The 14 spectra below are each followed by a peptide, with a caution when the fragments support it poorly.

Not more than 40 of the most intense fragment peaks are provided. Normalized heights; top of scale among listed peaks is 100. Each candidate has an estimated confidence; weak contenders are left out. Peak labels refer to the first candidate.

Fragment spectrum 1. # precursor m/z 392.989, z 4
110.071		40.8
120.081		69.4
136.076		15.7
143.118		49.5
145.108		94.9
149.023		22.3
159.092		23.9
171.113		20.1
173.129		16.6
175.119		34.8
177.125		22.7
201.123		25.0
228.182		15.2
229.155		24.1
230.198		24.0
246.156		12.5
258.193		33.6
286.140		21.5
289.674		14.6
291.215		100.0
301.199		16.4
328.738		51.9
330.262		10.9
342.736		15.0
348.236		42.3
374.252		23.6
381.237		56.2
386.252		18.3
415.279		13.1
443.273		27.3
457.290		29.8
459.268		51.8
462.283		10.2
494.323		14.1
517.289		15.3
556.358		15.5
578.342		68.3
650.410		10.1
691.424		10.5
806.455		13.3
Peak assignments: 291.215: y_1 +K(itraq4), 348.236: y_2 +G, 578.342: y_4 +FT(-h2o), 289.674: y_4(2+), 691.424: y_5 +I, 806.455: y_6 +D, 381.237: b_2 +(itraq4)-VH, 494.323: b_3 +L, 650.410: b_5 +VG, 286.140: GID internal, 110.071: immonium H, 120.081: immonium F, 145.108: whole tag
Candidate: (itraq4)-VHLVGIDIFT(-h2o)GK(itraq4)
Est. probability: 90%
Other candidates: n/a

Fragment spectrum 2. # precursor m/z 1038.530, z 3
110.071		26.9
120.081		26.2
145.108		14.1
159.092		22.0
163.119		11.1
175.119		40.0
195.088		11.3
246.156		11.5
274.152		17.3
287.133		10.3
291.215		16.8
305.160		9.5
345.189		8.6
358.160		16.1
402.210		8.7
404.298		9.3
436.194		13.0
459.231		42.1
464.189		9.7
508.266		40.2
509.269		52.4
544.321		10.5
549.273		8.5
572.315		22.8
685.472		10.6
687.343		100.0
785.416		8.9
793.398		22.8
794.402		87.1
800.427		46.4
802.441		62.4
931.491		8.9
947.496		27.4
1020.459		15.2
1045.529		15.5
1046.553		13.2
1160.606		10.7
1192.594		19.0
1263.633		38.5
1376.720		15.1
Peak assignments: 175.119: y_1 +R, 802.441: y_8, 931.491: y_9 +E, 1045.529: y_10 +N, 1192.594: y_11 +F, 1263.633: y_12 +A, 1376.720: y_13 +I, 274.152: b_1 +(itraq4)-E, 345.189: b_2 +A, 402.210: b_3 +G, 459.231: b_4 +G, 572.315: b_5 +I, 687.343: b_6 +D, 800.427: b_7 +L, 947.496: b_8 +F, 1160.606: b_11 +VGG, 785.416: y_8-NH3, 246.156: a_1, 544.321: a_5, 195.088: GH internal, 110.071: immonium H, 120.081: immonium F, 145.108: whole tag
Candidate: (itraq4)-EAGGIDLFVGGIGPDGHIAFNEPGSSLVSR via the M+1 peak
Est. probability: 99%
Other candidates: n/a

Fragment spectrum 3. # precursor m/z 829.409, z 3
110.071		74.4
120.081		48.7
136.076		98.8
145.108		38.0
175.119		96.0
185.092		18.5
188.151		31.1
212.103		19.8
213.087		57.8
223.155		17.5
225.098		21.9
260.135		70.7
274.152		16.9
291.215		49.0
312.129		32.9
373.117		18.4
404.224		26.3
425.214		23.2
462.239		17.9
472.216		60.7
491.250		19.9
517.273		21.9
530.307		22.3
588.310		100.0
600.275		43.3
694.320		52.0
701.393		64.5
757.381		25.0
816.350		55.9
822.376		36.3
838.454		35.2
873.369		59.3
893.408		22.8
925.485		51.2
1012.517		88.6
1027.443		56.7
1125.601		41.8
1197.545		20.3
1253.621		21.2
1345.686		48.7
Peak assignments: 175.119: y_1 +R, 517.273: y_4 +NVE, 588.310: y_5 +A, 701.393: y_6 +I, 838.454: y_7 +H, 925.485: y_8 +S, 1012.517: y_9 +S, 1125.601: y_10 +L, 1345.686: y_12 +GY, 260.135: b_1 +(itraq4)-D, 472.216: b_3 +PD, 600.275: b_4 +Q, 816.350: b_6 +TD, 873.369: b_7 +G, 1027.443: b_9 +PG, 1197.545: b_11 +LG, 185.092: PD-CO internal, 212.103: GPG internal, 213.087: PD internal, 225.098: SH internal, 312.129: SSH internal, 425.214: LSSH internal, 110.071: immonium H, 136.076: immonium Y, 145.108: whole tag
Candidate: (itraq4)-DPDQTDGPGLGYLSSHIANVER via the M+1 peak
Est. probability: 99%
Other candidates: n/a

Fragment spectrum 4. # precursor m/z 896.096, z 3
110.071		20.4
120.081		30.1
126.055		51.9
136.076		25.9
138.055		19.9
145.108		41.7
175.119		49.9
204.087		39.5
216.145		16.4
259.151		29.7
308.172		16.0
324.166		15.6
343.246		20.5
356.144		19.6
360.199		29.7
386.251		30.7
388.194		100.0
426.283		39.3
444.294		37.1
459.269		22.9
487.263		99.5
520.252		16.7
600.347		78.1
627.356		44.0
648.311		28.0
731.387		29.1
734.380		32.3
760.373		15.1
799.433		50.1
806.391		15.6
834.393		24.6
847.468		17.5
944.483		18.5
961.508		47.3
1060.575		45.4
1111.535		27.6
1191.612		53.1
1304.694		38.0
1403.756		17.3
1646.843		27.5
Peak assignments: 175.119: y_1 +R, 627.356: y_7, 1111.535: y_11, 308.172: b_1 +(itraq4)-Y, 520.252: b_3 +PD, 648.311: b_4 +Q, 834.393: b_5 +W, 806.391: a_5, 136.076: immonium Y, 145.108: whole tag
Candidate: (itraq4)-YPDQWIVPGGGMEPEEEPGGAAVR via the M+1 peak
Est. probability: 90%
Other candidates: n/a

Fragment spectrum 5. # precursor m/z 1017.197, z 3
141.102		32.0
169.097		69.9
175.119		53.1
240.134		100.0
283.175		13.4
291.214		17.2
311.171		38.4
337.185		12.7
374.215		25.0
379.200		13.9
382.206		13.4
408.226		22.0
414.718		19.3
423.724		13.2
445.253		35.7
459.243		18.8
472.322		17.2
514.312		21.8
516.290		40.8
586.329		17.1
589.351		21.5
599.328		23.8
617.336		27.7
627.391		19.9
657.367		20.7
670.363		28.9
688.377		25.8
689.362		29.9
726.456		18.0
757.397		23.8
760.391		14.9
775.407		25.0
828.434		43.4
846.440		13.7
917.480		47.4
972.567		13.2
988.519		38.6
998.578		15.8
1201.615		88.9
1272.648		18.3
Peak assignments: 175.119: y_1 +R, 689.362: y_6, 760.391: y_7 +A, 1201.615: y_12, 1272.648: y_13 +A, 374.215: b_3 +(itraq4)-SAA, 445.253: b_4 +A, 516.290: b_5 +A, 617.336: b_6 +T, 688.377: b_7 +A, 775.407: b_8 +S, 846.440: b_9 +A, 917.480: b_10 +A, 988.519: b_11 +A, 599.328: b_6-H2O, 670.363: b_7-H2O, 757.397: b_8-H2O, 828.434: b_9-H2O, 141.102: AP-CO internal, 169.097: AP internal, 240.134: AAP internal, 311.171: AAAP internal, 337.185: PAAP internal, 382.206: PAAAA internal, 408.226: PAAPA internal
Candidate: (itraq4)-SAAAATASAAAPAAPAAPAAAAPAATTAPTSTQR via the M+1 peak
Est. probability: 90%
Other candidates: n/a

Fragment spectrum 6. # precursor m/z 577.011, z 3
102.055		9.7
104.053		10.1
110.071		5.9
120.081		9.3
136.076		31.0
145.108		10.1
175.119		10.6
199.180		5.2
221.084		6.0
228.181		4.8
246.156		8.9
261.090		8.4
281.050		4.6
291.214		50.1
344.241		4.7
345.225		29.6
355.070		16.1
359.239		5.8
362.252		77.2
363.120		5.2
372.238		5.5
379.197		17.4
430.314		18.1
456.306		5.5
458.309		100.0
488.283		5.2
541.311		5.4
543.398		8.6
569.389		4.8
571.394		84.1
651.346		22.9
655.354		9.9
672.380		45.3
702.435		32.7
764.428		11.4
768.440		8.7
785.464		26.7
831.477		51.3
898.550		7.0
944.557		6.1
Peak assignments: 291.214: y_1 +K(itraq4), 362.252: y_2 +A, 672.380: y_5 +NN(-nh3)V, 785.464: y_6 +I, 898.550: y_7 +L, 246.156: b_1 +(itraq4)-T, 345.225: b_2 +V, 458.309: b_3 +L, 571.394: b_4 +I, 702.435: b_5 +M, 831.477: b_6 +E, 944.557: b_7 +L, 344.241: y_2-H2O, 541.311: y_4-NH3, 655.354: y_5-NH3, 768.440: y_6-NH3, 430.314: a_3, 543.398: a_4, 261.090: ME internal, 102.055: immonium E, 104.053: immonium M, 145.108: whole tag
Candidate: (itraq4)-TVLIMELINN(-nh3)VAK(itraq4)
Est. probability: 65%
Other candidates: (itraq4)-TVLIMELIN(-nh3)NVAK(itraq4) - 10%
The fragments leave the site open.

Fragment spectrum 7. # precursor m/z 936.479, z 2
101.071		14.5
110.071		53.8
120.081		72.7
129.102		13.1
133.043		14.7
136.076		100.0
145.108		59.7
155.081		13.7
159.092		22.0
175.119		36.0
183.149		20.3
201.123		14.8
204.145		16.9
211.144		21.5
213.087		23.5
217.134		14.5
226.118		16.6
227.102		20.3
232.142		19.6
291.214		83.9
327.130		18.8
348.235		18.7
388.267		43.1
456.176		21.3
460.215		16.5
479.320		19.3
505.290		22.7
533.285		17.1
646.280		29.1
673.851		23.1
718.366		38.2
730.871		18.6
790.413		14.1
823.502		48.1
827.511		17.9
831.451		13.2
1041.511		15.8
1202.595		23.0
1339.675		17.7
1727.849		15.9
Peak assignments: 1041.511: y_8, 1339.675: y_11 +GQI, 232.142: b_1 +(itraq4)-S, 533.285: b_4 +GPF, 718.366: b_6 +GQ, 831.451: b_7 +I, 673.851: b_11(2+), 730.871: b_12(2+) +N, 204.145: a_1, 505.290: a_4, 327.130: PDN internal, 101.071: immonium Q, 120.081: immonium F, 145.108: whole tag
Candidate: (itraq4)-SGPFGQIFRPDNFVF
Est. probability: 75%
Other candidates: n/a

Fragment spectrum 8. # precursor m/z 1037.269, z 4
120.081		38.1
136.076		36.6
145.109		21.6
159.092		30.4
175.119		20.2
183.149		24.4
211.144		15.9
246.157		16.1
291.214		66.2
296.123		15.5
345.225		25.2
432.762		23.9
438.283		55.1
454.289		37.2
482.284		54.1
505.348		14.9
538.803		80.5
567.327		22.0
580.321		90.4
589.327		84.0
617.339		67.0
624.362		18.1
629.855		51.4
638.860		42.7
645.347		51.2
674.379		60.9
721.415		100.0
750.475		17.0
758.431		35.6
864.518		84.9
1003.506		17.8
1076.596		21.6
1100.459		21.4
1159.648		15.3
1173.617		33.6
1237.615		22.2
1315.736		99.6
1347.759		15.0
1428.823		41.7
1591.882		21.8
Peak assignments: 291.214: y_1 +K(itraq4), 438.283: y_2 +F, 624.362: y_3 +W, 721.415: y_4 +P, 1237.615: y_9, 750.475: b_4, 864.518: b_5 +N, 432.762: b_5(2+), 1076.596: b_7 +PD, 538.803: b_7(2+), 589.327: b_8(2+) +T, 638.860: b_9(2+) +V, 1347.759: b_10 +A, 674.379: b_10(2+), 1173.617: y_9-CH4SO, 580.321: b_8-H2O(2+), 629.855: b_9-H2O(2+), 183.149: PI-CO internal, 211.144: PI internal, 120.081: immonium F, 136.076: immonium Y, 159.092: immonium W, 145.109: whole tag
Candidate: (itraq4)-K(itraq4)IGYNPDTVAFVPISGWN(deam)GDNMLEPSANM(ox)PWFK(itraq4) via the M+1 peak
Est. probability: 65%
Other candidates: (itraq4)-K(itraq4)IGYNPDTVAFVPISGWNGDN(deam)MLEPSANM(ox)PWFK(itraq4) via the M+1 peak - 15%; (itraq4)-K(itraq4)IGYNPDTVAFVPISGWNGDNMLEPSANM(ox)PWFK(itraq4) via the M+2 peak - 10%
Deamidation and a 13C precursor both add about 1 Da.

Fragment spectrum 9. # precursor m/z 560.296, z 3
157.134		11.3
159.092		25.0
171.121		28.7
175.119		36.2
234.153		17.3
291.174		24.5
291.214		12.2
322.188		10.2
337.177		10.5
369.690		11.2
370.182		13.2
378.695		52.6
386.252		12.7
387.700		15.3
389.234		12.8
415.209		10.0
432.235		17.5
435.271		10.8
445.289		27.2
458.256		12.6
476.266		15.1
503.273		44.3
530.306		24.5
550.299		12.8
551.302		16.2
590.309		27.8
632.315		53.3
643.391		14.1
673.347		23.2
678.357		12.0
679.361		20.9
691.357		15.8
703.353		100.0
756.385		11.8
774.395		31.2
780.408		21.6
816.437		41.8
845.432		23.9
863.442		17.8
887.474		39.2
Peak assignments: 175.119: y_1 +R, 432.235: y_3 +WA, 503.273: y_4 +A, 632.315: y_5 +E, 703.353: y_6 +A, 816.437: y_7 +I, 887.474: y_8 +A, 389.234: b_2 +(itraq4)-ML, 476.266: b_3 +S, 590.309: b_4 +N, 691.357: b_5 +T, 863.442: b_7 +TA, 415.209: y_3-NH3, 458.256: b_3-H2O, 673.347: b_5-H2O, 774.395: b_6-H2O, 845.432: b_7-H2O, 159.092: immonium W
Candidate: (itraq4)-MLSNTTAIAEAWAR
Est. probability: 99%
Other candidates: n/a

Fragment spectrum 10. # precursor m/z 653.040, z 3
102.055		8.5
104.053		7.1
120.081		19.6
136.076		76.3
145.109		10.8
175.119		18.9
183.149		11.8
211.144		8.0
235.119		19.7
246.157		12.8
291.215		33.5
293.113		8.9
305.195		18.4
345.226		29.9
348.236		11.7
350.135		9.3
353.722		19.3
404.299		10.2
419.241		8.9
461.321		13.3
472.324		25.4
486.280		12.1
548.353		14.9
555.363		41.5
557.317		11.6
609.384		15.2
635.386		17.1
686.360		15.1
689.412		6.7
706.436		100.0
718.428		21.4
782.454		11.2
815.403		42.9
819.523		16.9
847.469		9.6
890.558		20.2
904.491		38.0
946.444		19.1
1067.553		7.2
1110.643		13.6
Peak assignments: 175.119: y_1 +R, 472.324: y_4 +AIL, 609.384: y_5 +H, 305.195: y_5(2+), 706.436: y_6 +P, 353.722: y_6(2+), 819.523: y_7 +L, 890.558: y_8 +A, 1110.643: y_10 +GY, 246.157: b_1 +(itraq4)-T, 345.226: b_2 +V, 555.363: b_4 +PI, 718.428: b_5 +Y, 847.469: b_6 +E, 904.491: b_7 +G, 1067.553: b_8 +Y, 689.412: y_6-NH3, 183.149: PI-CO internal, 211.144: PI internal, 235.119: PH internal, 293.113: YE internal, 350.135: YEG internal, 419.241: ALPH internal, 102.055: immonium E, 136.076: immonium Y, 145.109: whole tag
Candidate: (itraq4)-TVPIYEGYALPHAILR
Est. probability: 99%
Other candidates: n/a

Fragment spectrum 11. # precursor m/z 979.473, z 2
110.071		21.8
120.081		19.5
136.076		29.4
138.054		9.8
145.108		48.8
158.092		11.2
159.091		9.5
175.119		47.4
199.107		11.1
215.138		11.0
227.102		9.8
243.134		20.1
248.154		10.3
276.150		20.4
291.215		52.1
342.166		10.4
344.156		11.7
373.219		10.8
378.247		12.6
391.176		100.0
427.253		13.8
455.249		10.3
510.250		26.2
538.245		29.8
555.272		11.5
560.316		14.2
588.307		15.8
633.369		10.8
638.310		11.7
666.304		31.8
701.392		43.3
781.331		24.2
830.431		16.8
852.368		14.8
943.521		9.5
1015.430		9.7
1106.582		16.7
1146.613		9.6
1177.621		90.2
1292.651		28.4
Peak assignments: 175.119: y_1 +R, 588.307: y_6, 701.392: y_7 +L, 830.431: y_8 +E, 943.521: y_9 +I, 1106.582: y_10 +Y, 1177.621: y_11 +A, 1292.651: y_12 +N(deam), 276.150: b_1 +(itraq4)-M, 391.176: b_2 +D, 538.245: b_3 +F, 666.304: b_4 +Q, 781.331: b_5 +N(deam), 852.368: b_6 +A, 1015.430: b_7 +Y, 158.092: y_1-NH3, 344.156: y_3-NH3, 638.310: y_12-NH3(2+), 248.154: a_1, 510.250: a_3, 215.138: IE-CO internal, 243.134: IE internal, 120.081: immonium F, 136.076: immonium Y, 145.108: whole tag
Candidate: (itraq4)-MDFQN(deam)AYIELGGLGER
Est. probability: 99%
Other candidates: n/a

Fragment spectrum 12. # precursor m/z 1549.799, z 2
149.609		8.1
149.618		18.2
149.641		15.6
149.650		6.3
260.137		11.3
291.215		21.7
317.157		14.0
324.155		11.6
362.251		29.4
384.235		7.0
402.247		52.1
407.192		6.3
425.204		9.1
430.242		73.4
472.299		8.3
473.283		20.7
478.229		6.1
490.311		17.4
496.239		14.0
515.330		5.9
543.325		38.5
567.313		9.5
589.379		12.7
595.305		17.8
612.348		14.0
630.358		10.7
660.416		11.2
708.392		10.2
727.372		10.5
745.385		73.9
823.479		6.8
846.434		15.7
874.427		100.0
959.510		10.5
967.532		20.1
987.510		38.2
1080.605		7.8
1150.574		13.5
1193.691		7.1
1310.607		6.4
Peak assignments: 291.215: y_1 +K(itraq4), 362.251: y_2 +A, 490.311: y_3 +Q, 589.379: y_4 +V, 660.416: y_5 +A, 823.479: y_6 +Y, 967.532: y_8 +GS, 1193.691: y_10 +LL, 260.137: b_1 +(itraq4)-D, 317.157: b_2 +G, 430.242: b_3 +I, 543.325: b_4 +L, 630.358: b_5 +S, 745.385: b_6 +D, 874.427: b_7 +E, 987.510: b_8 +I, 1150.574: b_9 +Y, 1310.607: b_10 +C(cam), 472.299: y_3-H2O, 473.283: y_3-NH3, 612.348: b_5-H2O, 727.372: b_6-H2O, 402.247: a_3, 515.330: a_4, 846.434: a_7, 959.510: a_8, 324.155: PPE internal, 425.204: PPET internal, 496.239: PPETA internal, 595.305: PPETAV internal
Candidate: (itraq4)-DGILSDEIYC(cam)PPETAVLLGSYAVQAK(itraq4) via the M+1 peak
Est. probability: 99%
Other candidates: n/a

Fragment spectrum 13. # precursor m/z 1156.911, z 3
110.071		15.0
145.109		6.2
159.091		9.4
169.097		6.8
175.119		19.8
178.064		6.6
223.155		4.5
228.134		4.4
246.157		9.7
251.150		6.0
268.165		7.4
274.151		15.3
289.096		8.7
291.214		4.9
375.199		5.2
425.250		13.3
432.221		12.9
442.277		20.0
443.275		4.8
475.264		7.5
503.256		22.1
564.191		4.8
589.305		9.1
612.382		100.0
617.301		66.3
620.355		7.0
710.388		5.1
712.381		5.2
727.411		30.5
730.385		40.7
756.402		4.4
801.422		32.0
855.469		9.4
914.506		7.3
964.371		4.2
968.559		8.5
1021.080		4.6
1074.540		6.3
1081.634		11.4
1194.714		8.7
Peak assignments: 175.119: y_1 +R, 442.277: y_4 +PAV, 612.382: y_6 +GL, 727.411: y_7 +N(deam), 855.469: y_8 +Q, 968.559: y_9 +L, 1081.634: y_10 +L, 1194.714: y_11 +L, 274.151: b_1 +(itraq4)-E, 375.199: b_2 +T, 432.221: b_3 +G, 503.256: b_4 +A, 617.301: b_5 +N, 730.385: b_6 +L, 801.422: b_7 +A, 914.506: b_8 +I, 1074.540: b_9 +C(cam), 425.250: y_4-NH3, 710.388: y_7-NH3, 712.381: b_6-H2O, 246.157: a_1, 475.264: a_4, 589.305: a_5, 169.097: PA internal, 223.155: HL-CO internal, 228.134: NL internal, 251.150: HL internal, 268.165: GLP internal, 289.096: C(cam)Q internal, 110.071: immonium H, 159.091: immonium W, 145.109: whole tag
Candidate: (itraq4)-ETGANLAIC(cam)QWGFDDEANHLLLQN(deam)GLPAVR via the M+1 peak
Est. probability: 90%
Other candidates: n/a

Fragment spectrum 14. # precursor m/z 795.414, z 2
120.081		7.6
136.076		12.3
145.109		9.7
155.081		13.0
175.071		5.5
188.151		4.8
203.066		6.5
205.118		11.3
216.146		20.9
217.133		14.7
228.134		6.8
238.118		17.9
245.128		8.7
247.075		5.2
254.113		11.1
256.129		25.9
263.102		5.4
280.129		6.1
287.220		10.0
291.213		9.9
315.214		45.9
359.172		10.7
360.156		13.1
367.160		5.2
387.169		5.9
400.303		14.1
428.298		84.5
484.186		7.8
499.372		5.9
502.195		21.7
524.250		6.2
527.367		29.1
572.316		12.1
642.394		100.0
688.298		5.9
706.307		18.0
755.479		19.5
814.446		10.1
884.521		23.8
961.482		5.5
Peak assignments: 205.118: y_2 +SV, 706.307: y_7, 216.146: b_1 +(itraq4)-A, 315.214: b_2 +V, 428.298: b_3 +L, 527.367: b_4 +V, 642.394: b_5 +D, 755.479: b_6 +L, 884.521: b_7 +E, 688.298: y_7-H2O, 188.151: a_1, 287.220: a_2, 400.303: a_3, 499.372: a_4, 155.081: PG internal, 175.071: DS-CO internal, 203.066: DS internal, 238.118: PGT-H2O internal, 247.075: MD internal, 256.129: PGT internal, 387.169: PGTM internal, 502.195: PGTMD internal, 145.109: whole tag
Candidate: (itraq4)-AVLVDLEPGTMDSV
Est. probability: 99%
Other candidates: n/a

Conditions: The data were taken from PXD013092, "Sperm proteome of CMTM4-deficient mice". Organism: Mus musculus. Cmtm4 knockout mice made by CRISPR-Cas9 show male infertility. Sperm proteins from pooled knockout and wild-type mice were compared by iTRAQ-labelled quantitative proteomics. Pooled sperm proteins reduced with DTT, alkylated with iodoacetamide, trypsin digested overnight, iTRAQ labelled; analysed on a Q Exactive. Sample conditions: material: sperm; itraq mix: Cmtm4 knockout and wild type. For digestion, trypsin was used. Data acquired on Q Exactive.